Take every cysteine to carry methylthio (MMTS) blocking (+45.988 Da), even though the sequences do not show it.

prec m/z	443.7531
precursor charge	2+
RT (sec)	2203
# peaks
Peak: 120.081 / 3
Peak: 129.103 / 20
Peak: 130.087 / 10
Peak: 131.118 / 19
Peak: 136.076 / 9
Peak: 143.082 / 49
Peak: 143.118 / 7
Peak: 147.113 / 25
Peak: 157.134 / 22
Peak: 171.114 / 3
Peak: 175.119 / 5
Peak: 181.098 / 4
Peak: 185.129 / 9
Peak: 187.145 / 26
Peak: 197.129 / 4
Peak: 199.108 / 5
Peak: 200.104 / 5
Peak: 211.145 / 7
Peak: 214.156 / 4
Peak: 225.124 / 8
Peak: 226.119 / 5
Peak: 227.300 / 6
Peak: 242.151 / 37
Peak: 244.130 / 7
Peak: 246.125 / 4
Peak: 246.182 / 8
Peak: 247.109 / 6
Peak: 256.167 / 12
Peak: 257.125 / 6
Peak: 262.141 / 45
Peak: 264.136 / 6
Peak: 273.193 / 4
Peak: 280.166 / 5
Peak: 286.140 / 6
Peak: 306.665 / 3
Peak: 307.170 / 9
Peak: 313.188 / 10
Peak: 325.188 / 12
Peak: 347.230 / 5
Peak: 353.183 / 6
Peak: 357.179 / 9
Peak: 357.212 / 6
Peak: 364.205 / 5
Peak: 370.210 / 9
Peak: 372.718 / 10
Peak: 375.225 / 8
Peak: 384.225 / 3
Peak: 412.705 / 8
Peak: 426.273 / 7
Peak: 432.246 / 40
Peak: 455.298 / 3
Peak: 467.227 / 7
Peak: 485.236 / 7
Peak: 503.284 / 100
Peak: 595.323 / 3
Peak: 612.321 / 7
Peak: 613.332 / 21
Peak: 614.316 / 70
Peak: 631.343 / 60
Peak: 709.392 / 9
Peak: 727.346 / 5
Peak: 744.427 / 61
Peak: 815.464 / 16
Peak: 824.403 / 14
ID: AALQAGIDK
Chance of being right: 99%
Alternatives: none
Elemental formula: C38H67N11O13; Explained intensity: 76%; Bond coverage: 8 of 8; Measured neutral mass: 885.492 Da; Order not fixed by the main ion series: none
Explained peaks: 129.103 (y1-18); 130.087 (y1-17); 143.082 (b2); 143.118 (int(GI-28)); 147.113 (y1); 157.134 (int(AL-28)); 171.114 (int(GI)); 185.129 (int(AL)); 200.104 (int(QA)); 214.156 (int(LQ-28)); 242.151 (int(LQ)); 244.130 (y2-18); 256.167 (b3); 257.125 (int(QAG)); 262.141 (y2); 286.140 (int(GID)); 307.170 (y6-18^2); 313.188 (int(ALQ)); 357.179 (int(AGID)); 357.212 (y3-18); 364.205 (y7-17^2); 370.210 (int(LQAG)); 372.718 (y7^2); 375.225 (y3); 384.225 (b4); 432.246 (y4); 503.284 (y5); 613.332 (y6-18); 614.316 (y6-17); 631.343 (y6); 744.427 (y7); 815.464 (y8)

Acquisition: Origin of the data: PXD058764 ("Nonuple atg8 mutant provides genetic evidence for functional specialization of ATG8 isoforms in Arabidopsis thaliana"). The analysed material came from Arabidopsis thaliana. Conditions of this sample: strain: Col-0; material: seedlings, 7-day-old; extract: streptavidin pull-down of biotinylated proteins, on-bead trypsin digest. Protein digestion was performed with trypsin. Fragmentation by HCD; spectra measured on Orbitrap Exploris 480.